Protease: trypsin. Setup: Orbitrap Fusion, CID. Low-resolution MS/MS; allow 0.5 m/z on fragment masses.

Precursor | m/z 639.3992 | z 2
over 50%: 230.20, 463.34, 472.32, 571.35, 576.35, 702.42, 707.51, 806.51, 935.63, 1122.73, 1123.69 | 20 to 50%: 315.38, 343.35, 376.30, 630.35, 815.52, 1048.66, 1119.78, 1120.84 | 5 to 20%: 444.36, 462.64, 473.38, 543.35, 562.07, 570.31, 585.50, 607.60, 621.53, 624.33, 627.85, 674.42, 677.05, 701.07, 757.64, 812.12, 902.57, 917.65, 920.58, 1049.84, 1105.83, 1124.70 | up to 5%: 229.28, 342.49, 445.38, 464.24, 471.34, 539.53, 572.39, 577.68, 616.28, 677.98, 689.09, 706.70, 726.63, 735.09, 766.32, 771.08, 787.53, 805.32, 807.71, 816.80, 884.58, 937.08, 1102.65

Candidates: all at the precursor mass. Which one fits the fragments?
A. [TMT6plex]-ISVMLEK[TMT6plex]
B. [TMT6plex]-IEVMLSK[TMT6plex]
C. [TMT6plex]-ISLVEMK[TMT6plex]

B. Count of matched b and y ions: 4 for A, 12 for B and 7 for C.

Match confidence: 99%
Interpreted peaks: 376.30 -> y1 +K[TMT6plex], 463.34 -> y2 +S, 576.35 -> y3 +L, 707.51 -> y4 +M, 806.51 -> y5 +V, 935.63 -> y6 +E, 343.35 -> b1 +[TMT6plex]-I, 472.32 -> b2 +E, 571.35 -> b3 +V, 702.42 -> b4 +M, 815.52 -> b5 +L, 902.57 -> b6 +S, 917.65 -> y6-H2O, 884.58 -> b6-H2O, 315.38 -> a1, 444.36 -> a2, 543.35 -> a3, 674.42 -> a4, 787.53 -> a5, 630.35 -> precursor-H2O²⁺, 464.24 -> y2 M+1, 473.38 -> b2 M+1, 572.39 -> b3 M+1